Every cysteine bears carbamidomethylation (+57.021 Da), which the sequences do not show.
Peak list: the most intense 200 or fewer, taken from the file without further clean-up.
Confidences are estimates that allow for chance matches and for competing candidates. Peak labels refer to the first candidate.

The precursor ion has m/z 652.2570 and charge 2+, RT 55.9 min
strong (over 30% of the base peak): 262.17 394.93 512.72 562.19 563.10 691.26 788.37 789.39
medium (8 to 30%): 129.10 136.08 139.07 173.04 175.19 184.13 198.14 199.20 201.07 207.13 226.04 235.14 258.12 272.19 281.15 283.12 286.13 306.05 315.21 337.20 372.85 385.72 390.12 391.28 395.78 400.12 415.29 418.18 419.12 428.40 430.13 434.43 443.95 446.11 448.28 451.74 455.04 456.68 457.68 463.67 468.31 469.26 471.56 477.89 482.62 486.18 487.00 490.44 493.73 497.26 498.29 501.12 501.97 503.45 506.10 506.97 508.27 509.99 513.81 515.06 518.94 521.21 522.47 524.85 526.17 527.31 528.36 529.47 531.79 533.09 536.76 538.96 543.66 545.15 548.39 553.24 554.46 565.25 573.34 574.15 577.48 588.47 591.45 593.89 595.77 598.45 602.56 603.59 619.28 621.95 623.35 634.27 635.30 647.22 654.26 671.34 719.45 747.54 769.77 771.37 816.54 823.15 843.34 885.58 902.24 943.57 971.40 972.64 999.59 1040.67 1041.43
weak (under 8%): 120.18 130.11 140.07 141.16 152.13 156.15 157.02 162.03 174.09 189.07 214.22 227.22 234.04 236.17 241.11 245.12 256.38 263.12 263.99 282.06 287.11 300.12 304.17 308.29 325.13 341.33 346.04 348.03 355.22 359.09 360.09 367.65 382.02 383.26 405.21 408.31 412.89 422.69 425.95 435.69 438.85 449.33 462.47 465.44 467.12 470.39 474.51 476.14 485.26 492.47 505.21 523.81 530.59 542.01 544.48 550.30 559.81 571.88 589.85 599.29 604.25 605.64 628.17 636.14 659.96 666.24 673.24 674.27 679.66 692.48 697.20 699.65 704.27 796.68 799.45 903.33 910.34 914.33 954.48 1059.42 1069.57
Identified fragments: 175.19 is y1, 207.13 is a2, 235.14 is b2, 262.17 is y2, 304.17 is b3-H3PO4, 391.28 is y3, 394.93 is y7^2+, 418.18 is b4-H3PO4, 448.28 is y4, 449.33 is y4 isotope, 562.19 is y5, 691.26 is y6, 788.37 is y7, 789.39 is y7 isotope, 971.40 is y9-H3PO4
Potential peptides:
1. FSS[+79.9663]NPENGESR (fairly high, 85%)
2. FS[+79.9663]SNPENGESR (very low, 15%)
Monoisotopic mass: 1302.4878 Da | Matched intensity: 21% | Backbone bonds with an ion: 8 of 10 | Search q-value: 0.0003 | From protein: Eisosome protein SEG1 (SEG1, Q04279) | Residues: 921-931 | Precursor neutral mass: 1302.499 Da

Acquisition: Biological source: Saccharomyces cerevisiae. Peptides were generated by digestion with trypsin. Recorded on Orbitrap Fusion Lumos. MS2 resolution: low (0.5 m/z tolerance).